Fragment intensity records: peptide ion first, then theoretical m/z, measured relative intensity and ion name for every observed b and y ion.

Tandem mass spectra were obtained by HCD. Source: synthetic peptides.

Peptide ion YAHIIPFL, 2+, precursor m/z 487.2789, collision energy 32
132.102	719	y1
279.170	250	y2
299.671	50	b5²⁺
348.197	150	b6²⁺
372.167	739	b3
376.223	240	y3
485.251	779	b4
598.335	999	b5
695.388	190	b6
842.456	150	b7

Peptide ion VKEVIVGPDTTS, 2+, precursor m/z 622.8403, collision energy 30
106.050	170	y1
207.098	450	y2
228.171	300	b2
308.145	50	y3
357.213	340	b3
456.282	360	b4
519.795	70	b10²⁺
520.225	290	y5
569.366	719	b5
577.246	999	y6
668.434	939	b6
676.315	500	y7
725.456	240	b7
789.399	170	y8
937.535	130	b9
1038.583	270	b10
1139.631	40	b11
1145.605	50	y11

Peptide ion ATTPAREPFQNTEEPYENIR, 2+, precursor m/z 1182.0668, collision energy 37
173.092	60	b2
175.119	719	y1
288.203	150	y2
402.246	380	y3
531.289	100	y4
598.331	190	b6
727.373	230	b7
791.405	999	y6
920.447	320	y7
971.495	90	b9
1045.500	120	y17²⁺
1049.490	80	y8
1099.553	80	b10
1150.537	180	y9
1213.596	80	b11
1264.580	170	y10
1392.639	80	y11
1443.686	220	b13
1572.729	320	b14
1636.760	480	y13
1765.803	100	y14

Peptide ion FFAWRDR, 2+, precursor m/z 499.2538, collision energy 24
175.119	999	y1
290.146	83	y2
295.144	323	b2
316.667	42	y4²⁺
352.185	135	y5²⁺
366.181	94	b3
425.720	166	y6²⁺
446.247	21	y3
632.326	52	y4
703.363	177	y5
708.362	42	b5
823.389	822	b6
850.432	21	y6

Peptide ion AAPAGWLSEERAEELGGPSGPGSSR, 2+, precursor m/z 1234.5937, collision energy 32
728.861	500	y15²⁺
793.382	999	y16²⁺
971.490	999	y11
1100.533	500	y12

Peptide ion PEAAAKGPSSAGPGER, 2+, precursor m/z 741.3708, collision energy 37
175.119	80	y1
227.103	290	b2
298.140	460	b3
369.177	240	b4
440.214	80	b5
458.236	30	y4
515.257	30	y5
521.767	70	y11²⁺
557.286	30	y12²⁺
568.309	20	b6
586.294	30	y6
625.330	30	b7
628.323	20	y14²⁺
673.326	20	y7
692.844	20	y15²⁺
760.358	30	y8
857.411	360	y9
914.433	999	y10
1042.528	350	y11
1113.565	220	y12
1184.602	120	y13
1255.639	70	y14

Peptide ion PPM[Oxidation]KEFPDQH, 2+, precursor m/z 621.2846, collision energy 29
156.077	999	y1
195.113	50	b2
284.135	150	y2
342.148	30	b3
399.162	30	y3
470.243	60	b4
496.215	150	y4
524.232	100	y8²⁺
572.758	280	y9²⁺
599.286	60	b5
643.283	70	y5
746.354	90	b6
772.326	40	y6
900.421	60	y7
958.434	200	b8
1086.492	140	b9
1144.509	40	y9

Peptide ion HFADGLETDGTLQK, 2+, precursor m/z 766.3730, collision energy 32
147.113	160	y1
275.171	170	y2
285.135	999	b2
356.172	90	b3
385.677	20	b7²⁺
388.255	130	y3
436.201	20	b8²⁺
471.199	220	b4
489.303	50	y4
522.225	20	b10²⁺
528.220	50	b5
546.325	320	y5
572.749	30	b11²⁺
641.304	140	b6
661.352	80	y6
697.844	10	y13²⁺
762.399	150	y7
770.347	150	b7
871.394	40	b8
891.442	120	y8
986.421	100	b9
1004.526	30	y9
1043.443	50	b10
1061.547	200	y10
1144.491	120	b11
1176.574	130	y11
1247.611	450	y12
1257.575	90	b12
1385.633	40	b13
1394.680	180	y13

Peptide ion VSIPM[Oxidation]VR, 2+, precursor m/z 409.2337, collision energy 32
175.119	70	y1
187.108	200	b2
259.641	250	y4²⁺
274.187	30	y2
316.183	20	y5²⁺
421.223	40	y3
518.276	999	y4
631.360	150	y5
718.392	260	y6

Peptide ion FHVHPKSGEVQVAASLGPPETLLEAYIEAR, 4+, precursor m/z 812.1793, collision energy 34
175.119	310	y1
246.156	370	y2
285.135	270	b2
326.177	40	y5²⁺
375.199	190	y3
384.203	230	b3
449.239	70	b12³⁺
488.283	260	y4
510.257	40	b9²⁺
521.262	240	b4
539.301	40	y9²⁺
559.791	40	b10²⁺
623.820	280	b11²⁺
651.346	539	y5
673.354	280	b12²⁺
690.025	60	b20³⁺
702.872	60	y12²⁺
708.873	270	b13²⁺
722.383	799	y6
744.391	290	b14²⁺
751.398	350	y13²⁺
779.909	120	y14²⁺
787.907	230	b15²⁺
844.449	160	b16²⁺
851.426	999	y7
872.960	470	b17²⁺
890.463	60	b8
921.487	90	b18²⁺
964.510	699	y8
1019.506	50	b9
1024.533	40	b29³⁺
1034.534	60	b20²⁺
1064.568	50	y20²⁺
1077.594	190	y9
1118.574	70	b10
1178.642	180	y10
1246.633	50	b11
1404.737	220	y12
1416.738	50	b13

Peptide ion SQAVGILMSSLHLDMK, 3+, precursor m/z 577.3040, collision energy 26
147.113	100	y1
216.098	889	b2
278.153	370	y2
287.135	539	b3
386.203	80	b4
393.180	60	y3
465.739	20	y8²⁺
506.264	80	y4
531.260	110	y9²⁺
587.802	270	y10²⁺
643.323	130	y5
644.344	110	y11²⁺
672.854	819	y12²⁺
722.389	420	y13²⁺
756.407	30	y6
757.907	999	y14²⁺
843.439	170	y7
930.471	370	y8
1061.512	370	y9
1174.596	320	y10
1344.701	30	y12

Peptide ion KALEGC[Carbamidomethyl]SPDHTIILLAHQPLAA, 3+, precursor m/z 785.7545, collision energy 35
161.092	235	y2
200.139	220	b2
274.176	132	y3
313.223	191	b3
371.229	852	y4
442.266	162	b4
499.287	132	y5
548.248	544	b10²⁺
598.772	999	b11²⁺
636.346	118	y6
655.314	558	b12²⁺
659.318	73	b6
707.383	59	y7
711.856	749	b13²⁺
746.350	132	b7
768.398	661	b14²⁺
820.468	59	y8
824.940	323	b15²⁺
860.459	308	b16²⁺
928.988	176	y17²⁺
933.552	88	y9
958.430	382	b9
993.017	147	b18²⁺
1046.636	88	y10
1095.489	88	b10
1159.720	44	y11
1196.536	44	b11
1309.620	44	b12